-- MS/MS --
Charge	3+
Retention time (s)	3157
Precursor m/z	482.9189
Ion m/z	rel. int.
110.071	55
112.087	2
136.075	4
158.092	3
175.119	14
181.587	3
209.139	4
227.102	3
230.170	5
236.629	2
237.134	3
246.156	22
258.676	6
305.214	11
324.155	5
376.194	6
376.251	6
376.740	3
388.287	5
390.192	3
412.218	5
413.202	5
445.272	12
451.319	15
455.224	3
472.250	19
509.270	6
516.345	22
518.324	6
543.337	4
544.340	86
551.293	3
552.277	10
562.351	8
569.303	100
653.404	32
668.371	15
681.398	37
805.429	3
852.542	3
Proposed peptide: [TMTpro]-AS[Phospho]VHVPPEAR (99%)
Mods: a TMTpro tag on the N-terminus and phosphorylation on S2
Theoretical neutral mass: 1445.7353 Da
Share of listed intensity explained: 75%
Cleavages seen: 7 of 9
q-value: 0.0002
Protein: Fibroblast growth factor receptor substrate 2 (Frs2, Q8C180)
Neutral mass: 1445.735 Da
Stretches of unproven order: S2-V3, P7-E8
Ions assigned:
* 175.119 = y1
* 246.156 = y2
* 472.250 = y4
* 236.629 = y4²⁺
* 569.303 = y5
* 668.371 = y6
* 805.429 = y7
* 376.251 = b1
* 390.192 = b4²⁺
* 158.092 = y1-NH3
* 455.224 = y4-NH3
* 551.293 = y5-H2O
* 552.277 = y5-NH3
* 445.272 = b2-H3PO4
* 544.340 = b3-H3PO4
* 681.398 = b4-H3PO4
* 209.139 = internal-VH-CO
* 227.102 = internal-PE
* 237.134 = internal-VH
* 324.155 = internal-PPE
* 110.071 = imm H
* 112.087 = imm R-NH3
* 305.214 = tag ion

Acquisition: Origin (species): Mus musculus. The sample: material: chondrocytes; extract: phosphopeptide enriched (Fe-NTA); fraction: 11. Digested with trypsin. The peptides were measured on Orbitrap Fusion Lumos.